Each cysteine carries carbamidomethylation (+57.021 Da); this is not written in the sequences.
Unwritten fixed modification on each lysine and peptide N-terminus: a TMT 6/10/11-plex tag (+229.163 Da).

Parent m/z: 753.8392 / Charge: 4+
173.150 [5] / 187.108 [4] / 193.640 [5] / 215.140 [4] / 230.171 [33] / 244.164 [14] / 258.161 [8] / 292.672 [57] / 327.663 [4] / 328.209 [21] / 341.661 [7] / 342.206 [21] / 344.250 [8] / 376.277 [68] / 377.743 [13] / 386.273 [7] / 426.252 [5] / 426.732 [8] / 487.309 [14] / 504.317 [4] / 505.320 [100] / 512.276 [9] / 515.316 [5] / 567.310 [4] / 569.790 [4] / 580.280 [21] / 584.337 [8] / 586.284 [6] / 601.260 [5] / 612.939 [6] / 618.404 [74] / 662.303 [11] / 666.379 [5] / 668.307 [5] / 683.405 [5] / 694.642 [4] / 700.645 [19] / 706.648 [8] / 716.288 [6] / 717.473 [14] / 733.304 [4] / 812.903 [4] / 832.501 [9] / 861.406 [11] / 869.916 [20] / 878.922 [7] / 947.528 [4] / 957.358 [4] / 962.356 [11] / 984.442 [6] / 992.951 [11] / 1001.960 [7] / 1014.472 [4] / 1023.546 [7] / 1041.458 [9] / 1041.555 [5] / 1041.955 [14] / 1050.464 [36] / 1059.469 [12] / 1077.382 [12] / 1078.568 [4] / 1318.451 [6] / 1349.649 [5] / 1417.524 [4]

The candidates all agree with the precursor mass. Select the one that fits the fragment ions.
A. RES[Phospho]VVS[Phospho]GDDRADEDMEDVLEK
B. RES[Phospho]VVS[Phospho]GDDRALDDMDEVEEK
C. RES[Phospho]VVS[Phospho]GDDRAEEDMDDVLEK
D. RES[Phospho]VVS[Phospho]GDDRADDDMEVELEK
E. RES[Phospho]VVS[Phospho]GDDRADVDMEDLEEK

C
Totals of matched b and y ions: 10 for A, 7 for B, 12 for C, 8 for D and 7 for E.

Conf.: very high
Peak labels: [(193.640, "b1^2"), (230.171, "tag ion"), (258.161, "b2^2"), (292.672, "b3-H3PO4^2"), (341.661, "b3^2"), (342.206, "b4-H3PO4^2"), (376.277, "y1"), (386.273, "b1"), (487.309, "y2-H2O"), (505.320, "y2"), (515.316, "b2"), (584.337, "b3-H3PO4"), (618.404, "y3"), (683.405, "b4-H3PO4"), (717.473, "y4"), (832.501, "y5"), (947.528, "y6"), (1078.568, "y7")]